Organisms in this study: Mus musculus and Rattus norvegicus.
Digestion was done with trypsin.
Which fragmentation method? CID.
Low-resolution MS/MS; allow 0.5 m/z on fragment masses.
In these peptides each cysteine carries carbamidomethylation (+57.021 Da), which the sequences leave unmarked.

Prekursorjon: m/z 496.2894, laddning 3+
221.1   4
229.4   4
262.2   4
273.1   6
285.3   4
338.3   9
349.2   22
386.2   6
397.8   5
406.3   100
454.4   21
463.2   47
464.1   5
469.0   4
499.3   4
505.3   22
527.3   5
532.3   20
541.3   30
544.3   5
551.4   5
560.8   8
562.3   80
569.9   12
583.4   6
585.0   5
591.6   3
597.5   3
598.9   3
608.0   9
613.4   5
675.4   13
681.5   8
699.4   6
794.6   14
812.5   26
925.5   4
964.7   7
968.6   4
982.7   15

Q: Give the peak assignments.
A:
262.2 → y2
349.2 → y3
406.3 → y4
505.3 → y5
562.3 → y6
675.4 → y7
338.3 → y7++
551.4 → y11++
608.0 → y12++
273.1 → b3
386.2 → b4
499.3 → b5
699.4 → b7
812.5 → b8
925.5 → b9
463.2 → b9++
982.7 → b10
541.3 → b11++
569.9 → b12++
613.4 → b13++
544.3 → y6-H2O
598.9 → y12-H2O++
681.5 → b7-H2O
794.6 → b8-H2O
397.8 → b8-H2O++
454.4 → b9-H2O++
964.7 → b10-H2O
532.3 → b11-H2O++

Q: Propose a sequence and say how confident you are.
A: NGTIISIILGVGSSR (secure, 99%)